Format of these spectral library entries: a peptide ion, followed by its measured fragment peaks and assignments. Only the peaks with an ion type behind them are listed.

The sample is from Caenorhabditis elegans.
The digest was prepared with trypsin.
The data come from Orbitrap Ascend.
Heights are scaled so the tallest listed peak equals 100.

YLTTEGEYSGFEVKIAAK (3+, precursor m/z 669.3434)
120.081	18	immonium F
129.102	18	y1-H2O
130.086	9	y1-NH3
136.076	68	immonium Y
147.113	12	y1
185.092	10	int. TT-H2O
203.103	7	int. TT
218.150	8	y2
249.160	85	a2
277.154	29	b2
289.186	9	y3
530.367	7	y5
606.836	7	y11++
663.337	22	precursor-H2O+++
699.867	25	y13++
755.385	7	y14-H2O++
764.388	22	y14++
814.912	25	y15++
856.434	8	y16-H2O++
865.436	100	y16++
905.549	6	y8
962.567	11	y9
1049.597	20	y10
1212.666	13	y11
1398.714	7	y13
Est. probability: 99%